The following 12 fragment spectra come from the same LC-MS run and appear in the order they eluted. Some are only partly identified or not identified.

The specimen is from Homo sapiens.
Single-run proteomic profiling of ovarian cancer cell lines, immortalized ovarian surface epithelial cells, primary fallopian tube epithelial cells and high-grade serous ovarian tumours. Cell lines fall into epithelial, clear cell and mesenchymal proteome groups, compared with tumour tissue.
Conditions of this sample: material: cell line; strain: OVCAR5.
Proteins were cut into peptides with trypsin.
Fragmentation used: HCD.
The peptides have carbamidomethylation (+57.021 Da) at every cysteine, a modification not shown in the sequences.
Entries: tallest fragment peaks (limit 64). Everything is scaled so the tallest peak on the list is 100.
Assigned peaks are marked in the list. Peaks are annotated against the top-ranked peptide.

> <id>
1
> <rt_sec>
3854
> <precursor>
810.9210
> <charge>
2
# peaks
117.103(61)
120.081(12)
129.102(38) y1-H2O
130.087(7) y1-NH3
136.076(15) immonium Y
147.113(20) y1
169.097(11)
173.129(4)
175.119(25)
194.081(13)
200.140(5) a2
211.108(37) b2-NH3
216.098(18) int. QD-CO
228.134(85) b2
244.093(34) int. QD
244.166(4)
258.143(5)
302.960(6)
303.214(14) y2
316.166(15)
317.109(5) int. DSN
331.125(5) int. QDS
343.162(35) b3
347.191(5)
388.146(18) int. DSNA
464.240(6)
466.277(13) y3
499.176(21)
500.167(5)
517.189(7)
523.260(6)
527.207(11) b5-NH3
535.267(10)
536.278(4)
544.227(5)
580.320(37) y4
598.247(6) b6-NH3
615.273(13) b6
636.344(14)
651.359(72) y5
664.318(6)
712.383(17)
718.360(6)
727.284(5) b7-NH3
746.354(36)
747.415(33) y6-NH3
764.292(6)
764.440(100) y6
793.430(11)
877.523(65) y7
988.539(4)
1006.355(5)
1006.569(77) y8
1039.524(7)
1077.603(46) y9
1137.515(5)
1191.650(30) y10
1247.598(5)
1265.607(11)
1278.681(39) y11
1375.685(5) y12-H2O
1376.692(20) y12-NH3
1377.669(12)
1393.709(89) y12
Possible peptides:
- VQDSNAEILANYRK: 99%
Matched intensity: 73%
Cleavages seen: 12 of 13

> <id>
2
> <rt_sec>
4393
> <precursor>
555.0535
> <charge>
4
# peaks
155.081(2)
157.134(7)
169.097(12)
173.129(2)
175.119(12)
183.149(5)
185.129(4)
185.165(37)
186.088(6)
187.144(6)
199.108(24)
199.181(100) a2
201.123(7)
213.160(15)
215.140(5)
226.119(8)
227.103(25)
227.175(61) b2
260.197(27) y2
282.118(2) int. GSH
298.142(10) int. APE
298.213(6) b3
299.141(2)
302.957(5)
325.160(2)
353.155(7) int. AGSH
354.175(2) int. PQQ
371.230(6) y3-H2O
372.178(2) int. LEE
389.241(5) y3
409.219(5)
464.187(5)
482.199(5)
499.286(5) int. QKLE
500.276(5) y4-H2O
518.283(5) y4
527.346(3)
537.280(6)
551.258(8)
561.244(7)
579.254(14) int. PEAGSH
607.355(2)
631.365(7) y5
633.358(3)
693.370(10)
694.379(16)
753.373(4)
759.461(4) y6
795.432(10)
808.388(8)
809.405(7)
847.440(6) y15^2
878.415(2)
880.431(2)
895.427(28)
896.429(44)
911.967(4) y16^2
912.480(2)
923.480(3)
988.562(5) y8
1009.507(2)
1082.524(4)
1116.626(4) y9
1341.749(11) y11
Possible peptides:
- LLAPEAGSHPQQTQKLEEIK: 99%
Matched intensity: 45%
Cleavages seen: 12 of 19

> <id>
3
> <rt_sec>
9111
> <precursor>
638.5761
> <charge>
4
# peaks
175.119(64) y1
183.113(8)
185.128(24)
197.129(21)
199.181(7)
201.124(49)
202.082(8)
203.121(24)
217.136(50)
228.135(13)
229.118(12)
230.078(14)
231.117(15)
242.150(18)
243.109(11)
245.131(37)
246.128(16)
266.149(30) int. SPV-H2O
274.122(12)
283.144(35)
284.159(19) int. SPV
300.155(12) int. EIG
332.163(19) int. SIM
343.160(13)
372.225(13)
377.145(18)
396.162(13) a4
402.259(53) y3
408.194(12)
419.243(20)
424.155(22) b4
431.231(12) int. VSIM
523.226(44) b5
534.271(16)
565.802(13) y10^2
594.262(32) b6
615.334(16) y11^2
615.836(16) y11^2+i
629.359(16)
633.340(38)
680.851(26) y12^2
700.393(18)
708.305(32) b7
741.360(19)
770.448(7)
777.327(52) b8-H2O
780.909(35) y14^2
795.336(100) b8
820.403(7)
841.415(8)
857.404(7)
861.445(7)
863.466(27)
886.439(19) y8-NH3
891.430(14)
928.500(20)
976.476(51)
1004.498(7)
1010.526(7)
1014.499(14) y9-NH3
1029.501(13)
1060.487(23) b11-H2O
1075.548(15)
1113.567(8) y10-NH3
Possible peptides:
- N[+0.9840]GNHVANSPVSIMVVQSEIGDARR: 80%
- NGN[+0.9840]HVANSPVSIMVVQSEIGDARR: 10%

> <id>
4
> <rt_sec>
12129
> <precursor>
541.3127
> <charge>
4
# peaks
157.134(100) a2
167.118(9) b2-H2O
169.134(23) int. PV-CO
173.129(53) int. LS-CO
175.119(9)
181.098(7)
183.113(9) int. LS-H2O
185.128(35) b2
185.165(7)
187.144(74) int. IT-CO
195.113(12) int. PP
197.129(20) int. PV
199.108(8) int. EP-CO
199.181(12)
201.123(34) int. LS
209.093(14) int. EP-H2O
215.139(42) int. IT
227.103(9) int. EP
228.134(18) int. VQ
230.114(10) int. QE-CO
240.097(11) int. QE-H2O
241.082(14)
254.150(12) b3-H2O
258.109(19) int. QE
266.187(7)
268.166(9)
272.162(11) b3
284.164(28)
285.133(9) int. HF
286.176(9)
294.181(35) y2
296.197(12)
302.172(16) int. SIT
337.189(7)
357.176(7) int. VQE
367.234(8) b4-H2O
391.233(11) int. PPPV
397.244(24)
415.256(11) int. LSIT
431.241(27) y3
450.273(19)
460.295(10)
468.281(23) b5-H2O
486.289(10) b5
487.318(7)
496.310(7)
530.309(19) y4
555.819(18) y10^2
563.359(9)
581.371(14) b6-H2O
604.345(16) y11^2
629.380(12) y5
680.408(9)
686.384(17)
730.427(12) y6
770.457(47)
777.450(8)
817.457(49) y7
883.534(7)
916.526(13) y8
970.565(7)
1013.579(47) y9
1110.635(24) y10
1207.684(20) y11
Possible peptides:
- ALSITLVQEPPPVSTVVHFK: 99%
Matched intensity: 76%
Cleavages seen: 13 of 19

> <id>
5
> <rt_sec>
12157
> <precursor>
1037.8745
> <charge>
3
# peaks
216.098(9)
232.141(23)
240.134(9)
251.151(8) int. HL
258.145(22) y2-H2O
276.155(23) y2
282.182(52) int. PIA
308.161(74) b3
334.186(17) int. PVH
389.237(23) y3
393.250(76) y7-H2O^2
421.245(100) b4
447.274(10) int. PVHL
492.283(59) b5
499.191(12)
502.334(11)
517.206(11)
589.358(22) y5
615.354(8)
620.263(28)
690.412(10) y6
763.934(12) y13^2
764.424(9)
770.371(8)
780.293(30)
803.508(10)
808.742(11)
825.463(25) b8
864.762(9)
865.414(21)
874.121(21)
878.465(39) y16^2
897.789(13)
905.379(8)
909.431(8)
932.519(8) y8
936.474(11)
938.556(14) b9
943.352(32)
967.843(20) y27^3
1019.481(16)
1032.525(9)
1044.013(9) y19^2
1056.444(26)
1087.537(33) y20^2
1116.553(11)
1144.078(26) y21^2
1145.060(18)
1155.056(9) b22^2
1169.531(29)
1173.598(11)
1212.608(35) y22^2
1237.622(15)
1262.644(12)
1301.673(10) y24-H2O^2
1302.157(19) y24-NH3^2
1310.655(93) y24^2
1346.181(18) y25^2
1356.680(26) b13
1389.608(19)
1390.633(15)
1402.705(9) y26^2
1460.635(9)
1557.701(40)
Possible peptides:
- [-17.0265]-QVPIAPVHLSSEDGGDRLSTHELTSLLEK: 99%
Matched intensity: 63%
Cleavages seen: 16 of 28

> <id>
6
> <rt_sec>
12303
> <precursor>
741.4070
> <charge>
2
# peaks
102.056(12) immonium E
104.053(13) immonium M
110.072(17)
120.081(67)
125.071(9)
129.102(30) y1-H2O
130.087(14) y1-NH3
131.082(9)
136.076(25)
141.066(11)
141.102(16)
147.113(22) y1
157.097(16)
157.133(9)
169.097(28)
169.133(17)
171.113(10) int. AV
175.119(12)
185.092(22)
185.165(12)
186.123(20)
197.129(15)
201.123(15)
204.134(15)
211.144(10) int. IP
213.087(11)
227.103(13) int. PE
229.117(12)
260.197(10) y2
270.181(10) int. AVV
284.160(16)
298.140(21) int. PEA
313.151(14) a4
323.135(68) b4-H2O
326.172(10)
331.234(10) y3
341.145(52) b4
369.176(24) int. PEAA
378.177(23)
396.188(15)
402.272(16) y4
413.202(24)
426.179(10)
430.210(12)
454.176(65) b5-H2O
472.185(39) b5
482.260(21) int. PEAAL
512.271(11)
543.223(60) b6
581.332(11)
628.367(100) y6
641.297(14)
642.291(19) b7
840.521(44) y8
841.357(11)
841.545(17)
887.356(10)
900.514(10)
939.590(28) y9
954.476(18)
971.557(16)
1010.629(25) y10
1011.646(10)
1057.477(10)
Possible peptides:
- [-17.0265]-QAASMAVVIPEAALK: 99%
Matched intensity: 55%
Cleavages seen: 9 of 14

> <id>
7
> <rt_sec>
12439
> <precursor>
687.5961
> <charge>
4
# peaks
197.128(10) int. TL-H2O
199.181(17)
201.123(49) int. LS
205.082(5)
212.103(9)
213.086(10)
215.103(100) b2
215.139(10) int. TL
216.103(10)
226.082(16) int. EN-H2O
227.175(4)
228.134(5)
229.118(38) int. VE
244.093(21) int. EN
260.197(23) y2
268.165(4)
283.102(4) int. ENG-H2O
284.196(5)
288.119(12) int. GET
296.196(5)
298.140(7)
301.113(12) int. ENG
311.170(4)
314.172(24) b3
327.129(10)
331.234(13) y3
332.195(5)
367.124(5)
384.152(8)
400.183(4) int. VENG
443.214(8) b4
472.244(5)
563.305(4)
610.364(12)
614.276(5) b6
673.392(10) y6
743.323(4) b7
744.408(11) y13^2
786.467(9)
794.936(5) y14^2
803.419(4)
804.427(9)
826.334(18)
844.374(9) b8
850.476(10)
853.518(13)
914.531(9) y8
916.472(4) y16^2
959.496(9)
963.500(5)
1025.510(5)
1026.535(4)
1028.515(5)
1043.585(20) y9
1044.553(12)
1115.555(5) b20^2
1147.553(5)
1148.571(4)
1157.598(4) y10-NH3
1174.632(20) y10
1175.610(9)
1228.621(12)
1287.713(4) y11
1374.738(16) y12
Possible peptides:
- DVVENGETADQTLSLMEQLRGEALK isolated at M+1: 90%
Matched intensity: 64%
Cleavages seen: 18 of 24

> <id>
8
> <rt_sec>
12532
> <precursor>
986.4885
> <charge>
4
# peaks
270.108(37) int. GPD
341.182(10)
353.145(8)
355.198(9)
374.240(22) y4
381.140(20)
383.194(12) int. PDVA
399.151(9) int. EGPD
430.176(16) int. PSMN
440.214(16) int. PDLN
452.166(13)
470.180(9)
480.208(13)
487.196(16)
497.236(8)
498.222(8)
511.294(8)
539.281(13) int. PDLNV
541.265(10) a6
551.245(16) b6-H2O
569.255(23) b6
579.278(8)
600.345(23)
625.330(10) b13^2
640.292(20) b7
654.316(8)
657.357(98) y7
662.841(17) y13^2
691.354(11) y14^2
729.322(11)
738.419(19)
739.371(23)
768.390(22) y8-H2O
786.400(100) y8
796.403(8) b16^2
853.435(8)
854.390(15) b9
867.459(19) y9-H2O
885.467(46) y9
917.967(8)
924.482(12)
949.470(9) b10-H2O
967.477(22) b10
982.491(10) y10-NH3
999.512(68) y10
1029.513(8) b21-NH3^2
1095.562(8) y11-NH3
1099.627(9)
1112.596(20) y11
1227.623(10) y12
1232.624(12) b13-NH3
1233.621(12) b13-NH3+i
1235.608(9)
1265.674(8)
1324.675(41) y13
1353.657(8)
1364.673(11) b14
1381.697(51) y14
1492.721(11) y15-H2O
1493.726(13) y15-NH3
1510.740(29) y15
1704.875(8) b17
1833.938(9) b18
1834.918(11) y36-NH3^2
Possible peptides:
- AEGPDVAVDLPKGDINIEGPSMNIEGPDLNVEGPEGGLK: 99%
Matched intensity: 77%
Cleavages seen: 19 of 38

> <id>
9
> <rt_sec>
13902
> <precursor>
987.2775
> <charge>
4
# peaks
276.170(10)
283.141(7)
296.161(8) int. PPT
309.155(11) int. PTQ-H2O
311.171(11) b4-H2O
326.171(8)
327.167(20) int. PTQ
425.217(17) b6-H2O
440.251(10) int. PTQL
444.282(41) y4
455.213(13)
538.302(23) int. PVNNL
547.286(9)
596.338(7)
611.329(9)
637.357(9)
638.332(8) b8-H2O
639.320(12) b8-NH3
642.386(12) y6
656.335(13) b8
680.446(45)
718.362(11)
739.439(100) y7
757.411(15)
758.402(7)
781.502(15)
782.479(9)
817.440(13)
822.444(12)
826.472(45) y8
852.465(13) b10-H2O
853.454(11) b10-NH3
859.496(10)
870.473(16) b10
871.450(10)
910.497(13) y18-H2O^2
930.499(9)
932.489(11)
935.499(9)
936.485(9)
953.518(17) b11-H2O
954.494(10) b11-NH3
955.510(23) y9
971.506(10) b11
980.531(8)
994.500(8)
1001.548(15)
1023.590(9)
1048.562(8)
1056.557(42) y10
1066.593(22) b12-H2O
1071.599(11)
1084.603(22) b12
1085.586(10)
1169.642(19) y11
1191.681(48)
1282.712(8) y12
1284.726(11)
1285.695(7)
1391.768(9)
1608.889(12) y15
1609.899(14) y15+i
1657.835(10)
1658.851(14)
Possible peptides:
- LTGGGGNVTLTLPVNNLVNASDTGAPTQLLTESPPTPLSK isolated at M+1: 55%
- LTGGGGNVTLTLPVNN[+0.9840]LVNASDTGAPTQLLTESPPTPLSK: 10%
- LTGGGGNVTLTLPVN[+0.9840]NLVNASDTGAPTQLLTESPPTPLSK: 10%
- LTGGGGNVTLTLPVNNLVN[+0.9840]ASDTGAPTQLLTESPPTPLSK: 10%

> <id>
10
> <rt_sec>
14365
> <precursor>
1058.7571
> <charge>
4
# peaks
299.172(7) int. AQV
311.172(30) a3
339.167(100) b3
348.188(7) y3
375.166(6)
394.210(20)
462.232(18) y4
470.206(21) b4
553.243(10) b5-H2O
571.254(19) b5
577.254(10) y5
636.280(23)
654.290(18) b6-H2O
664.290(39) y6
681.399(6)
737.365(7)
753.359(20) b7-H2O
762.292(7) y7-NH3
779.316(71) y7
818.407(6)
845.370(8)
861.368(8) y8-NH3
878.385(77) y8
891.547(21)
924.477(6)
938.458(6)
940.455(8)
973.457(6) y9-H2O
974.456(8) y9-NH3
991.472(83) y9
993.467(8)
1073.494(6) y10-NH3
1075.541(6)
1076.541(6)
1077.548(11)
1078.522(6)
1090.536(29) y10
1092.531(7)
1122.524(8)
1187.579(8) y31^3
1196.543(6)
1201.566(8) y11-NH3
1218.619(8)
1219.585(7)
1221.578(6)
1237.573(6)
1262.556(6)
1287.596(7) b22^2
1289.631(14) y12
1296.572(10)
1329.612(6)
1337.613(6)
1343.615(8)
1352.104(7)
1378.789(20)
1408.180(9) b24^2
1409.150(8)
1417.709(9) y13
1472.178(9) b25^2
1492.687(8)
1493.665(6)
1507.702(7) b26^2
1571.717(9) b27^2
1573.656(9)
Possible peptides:
- [-17.0265]-QQVMTTVQNMQHESAQLQEELHQLQAQVLVDSDNNSK: 90%
Matched intensity: 69%
Cleavages seen: 16 of 36

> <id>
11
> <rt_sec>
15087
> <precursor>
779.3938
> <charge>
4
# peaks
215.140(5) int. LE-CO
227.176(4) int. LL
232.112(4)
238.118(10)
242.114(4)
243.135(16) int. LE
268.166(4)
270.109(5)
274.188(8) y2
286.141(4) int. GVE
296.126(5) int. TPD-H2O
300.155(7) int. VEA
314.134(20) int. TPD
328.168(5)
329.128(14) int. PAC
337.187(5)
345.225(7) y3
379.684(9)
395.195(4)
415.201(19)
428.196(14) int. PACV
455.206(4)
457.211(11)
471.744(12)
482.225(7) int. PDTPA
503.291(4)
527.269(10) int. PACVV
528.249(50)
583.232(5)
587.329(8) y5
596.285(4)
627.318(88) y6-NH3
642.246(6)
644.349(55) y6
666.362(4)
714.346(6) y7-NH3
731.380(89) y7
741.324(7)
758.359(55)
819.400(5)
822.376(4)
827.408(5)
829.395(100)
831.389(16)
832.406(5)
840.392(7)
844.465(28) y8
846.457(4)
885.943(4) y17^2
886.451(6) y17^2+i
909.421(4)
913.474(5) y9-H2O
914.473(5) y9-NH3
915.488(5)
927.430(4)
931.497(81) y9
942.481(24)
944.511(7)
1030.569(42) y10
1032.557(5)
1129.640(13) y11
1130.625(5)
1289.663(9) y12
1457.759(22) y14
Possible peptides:
- [+42.0106]-MGVEAVMALLEGTPDTPACVVSLSGNQAVR: 90%
Matched intensity: 57%
Cleavages seen: 12 of 29

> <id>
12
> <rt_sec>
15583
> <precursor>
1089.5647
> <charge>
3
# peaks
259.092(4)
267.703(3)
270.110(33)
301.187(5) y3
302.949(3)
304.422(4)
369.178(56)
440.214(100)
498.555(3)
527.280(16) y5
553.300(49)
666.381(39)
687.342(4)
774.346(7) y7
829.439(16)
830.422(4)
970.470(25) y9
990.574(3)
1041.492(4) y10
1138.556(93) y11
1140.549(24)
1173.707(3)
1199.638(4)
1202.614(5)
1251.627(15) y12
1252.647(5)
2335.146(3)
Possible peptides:
- AAQVALLYLQ[+0.9840]ELAEELSTALPAPVSCPEGPK: 25%
- AAQ[+0.9840]VALLYLQELAEELSTALPAPVSCPEGPK: 20%
- AAQVALLYLQELAEELSTALPAPVSCPEGPK isolated at M+1: 10%